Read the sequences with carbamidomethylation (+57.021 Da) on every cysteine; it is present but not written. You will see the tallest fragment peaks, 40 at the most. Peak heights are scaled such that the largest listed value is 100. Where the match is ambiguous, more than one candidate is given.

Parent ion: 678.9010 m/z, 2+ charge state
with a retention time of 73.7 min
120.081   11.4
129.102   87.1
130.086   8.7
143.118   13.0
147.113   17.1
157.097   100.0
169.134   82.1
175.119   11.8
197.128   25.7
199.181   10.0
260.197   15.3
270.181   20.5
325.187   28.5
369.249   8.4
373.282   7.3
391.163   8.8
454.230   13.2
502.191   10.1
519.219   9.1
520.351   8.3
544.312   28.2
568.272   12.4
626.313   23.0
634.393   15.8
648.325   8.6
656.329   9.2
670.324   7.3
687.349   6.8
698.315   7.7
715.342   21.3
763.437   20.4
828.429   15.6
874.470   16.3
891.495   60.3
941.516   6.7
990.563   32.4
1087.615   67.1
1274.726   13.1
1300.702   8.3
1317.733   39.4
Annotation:
F immonium 120.081
a1 129.102
y1-NH3 130.086
y1 147.113
b1 157.097
PV-CO internal 169.134
PV internal 197.128
y2 260.197
b2 270.181
PVQ internal 325.187
y3 373.282
ENF internal 391.163
PVQE internal 454.230
QENF internal 519.219
y4 520.351
y9++ 544.312
PVQEN internal 568.272
y5 634.393
PVQENF internal 715.342
y6 763.437
y7-NH3 874.470
y7 891.495
y8 990.563
y9 1087.615
Interpretation: (carb)-LLPVQENFLLK (99%)
Formula: C64H105N15O17; Theoretical neutral mass: 1355.7813 Da; Matched intensity: 78%; Bonds covered: 10 of 10; Order taken from the database: none

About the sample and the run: Sample: Homo sapiens. The peptides come from proteins digested with trypsin. Fragmentation: HCD.